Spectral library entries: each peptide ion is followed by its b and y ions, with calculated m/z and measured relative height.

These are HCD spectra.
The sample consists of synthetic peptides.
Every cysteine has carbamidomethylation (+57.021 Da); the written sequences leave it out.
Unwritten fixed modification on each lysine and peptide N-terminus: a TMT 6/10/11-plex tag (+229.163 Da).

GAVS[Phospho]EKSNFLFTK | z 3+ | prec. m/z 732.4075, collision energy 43
120.081, 330 = immonium F
287.192, 420 = b1
358.229, 780 = b2
376.276, 1000 = y1
457.297, 440 = b3
477.323, 760 = y2
555.802, 40 = b6^2
624.392, 950 = y3
721.942, 210 = y8^2
786.464, 130 = y9^2
884.544, 180 = y5
998.587, 110 = y6
1085.619, 120 = y7

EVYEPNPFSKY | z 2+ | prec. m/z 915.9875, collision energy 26
359.213, 160 = b1
458.281, 220 = b2
539.339, 50 = y2
621.345, 200 = b3
626.371, 100 = y3
750.387, 830 = b4
825.451, 410 = b10^2
847.440, 30 = b5
870.492, 310 = y5
961.483, 220 = b6
984.535, 40 = y6
1081.588, 1000 = y7
1205.604, 60 = b8
1210.631, 200 = y8
1292.636, 40 = b9
1373.694, 260 = y9
1472.762, 180 = y10

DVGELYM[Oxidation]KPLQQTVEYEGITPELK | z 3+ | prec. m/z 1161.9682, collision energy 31
345.197, 200 = b1
376.276, 300 = y1
489.360, 200 = y2
630.330, 200 = b4
705.889, 200 = b8^2
715.455, 1000 = y4
743.414, 100 = b5
810.957, 100 = b10^2
816.503, 600 = y5
874.987, 200 = b11^2
906.477, 100 = b6
929.587, 100 = y6
939.016, 100 = b12^2
986.608, 500 = y7
989.540, 200 = b13^2
1039.074, 200 = b14^2
1103.595, 400 = b15^2
1115.651, 300 = y8
1185.127, 200 = b16^2
1249.648, 200 = b17^2
1278.159, 100 = b18^2
1334.701, 100 = b19^2
1385.225, 100 = b20^2
1407.757, 200 = y10

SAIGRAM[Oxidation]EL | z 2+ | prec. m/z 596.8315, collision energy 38
132.102, 178 = y1
261.145, 156 = y2
317.202, 578 = b1
357.727, 1000 = b5^2
388.239, 600 = b2
393.245, 178 = b6^2
408.180, 67 = y3
466.763, 133 = b7^2
501.323, 822 = b3
531.284, 333 = b8^2
558.345, 289 = b4
692.340, 44 = y6
805.424, 22 = y7
876.461, 67 = y8

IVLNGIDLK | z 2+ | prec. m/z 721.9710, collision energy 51
343.254, 1000 = b1
376.276, 230 = y1
442.323, 440 = b2
489.360, 230 = y2
555.407, 110 = b3
604.387, 60 = y3
669.450, 70 = b4
726.471, 50 = b5
774.492, 20 = y5
888.535, 10 = y6

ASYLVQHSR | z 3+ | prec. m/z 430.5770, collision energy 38
175.119, 290 = y1
200.109, 80 = y3^2
262.151, 210 = y2
264.138, 20 = y4^2
301.207, 140 = b1
313.672, 20 = y5^2
388.239, 640 = b2
399.210, 360 = y3
527.268, 440 = y4
551.303, 1000 = b3
626.337, 230 = y5
664.387, 430 = b4
739.421, 30 = y6
763.455, 60 = b5
891.514, 10 = b6

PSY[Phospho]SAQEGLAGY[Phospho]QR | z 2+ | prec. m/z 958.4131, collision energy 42
175.119, 1000 = y1
303.178, 180 = y2
414.255, 410 = b2
546.207, 100 = y3
603.229, 260 = y4
657.285, 180 = b3
674.266, 300 = y5
744.317, 230 = b4
787.350, 250 = y6
815.354, 310 = b5
844.371, 570 = y7
943.412, 220 = b6
1072.455, 190 = b7
1129.476, 260 = b8
1242.561, 100 = b9

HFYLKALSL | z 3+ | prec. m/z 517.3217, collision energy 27
132.102, 91 = y1
219.134, 515 = y2
257.652, 61 = b2^2
332.218, 61 = y3
339.184, 242 = b3^2
367.229, 121 = b1
395.726, 121 = b4^2
514.298, 182 = b2
574.355, 545 = b5^2
609.874, 1000 = b6^2
666.416, 848 = b7^2
677.361, 121 = b3
709.932, 212 = b8^2
760.513, 91 = y5
873.597, 61 = y6

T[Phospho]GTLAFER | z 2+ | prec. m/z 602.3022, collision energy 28
175.119, 1000 = y1
304.162, 130 = y2
411.184, 710 = b1
451.230, 180 = y3
468.206, 50 = b2
522.267, 300 = y4
569.253, 110 = b3
635.351, 200 = y5
682.337, 180 = b4
736.399, 80 = y6
753.375, 300 = b5
793.420, 680 = y7
900.443, 120 = b6
1029.486, 230 = b7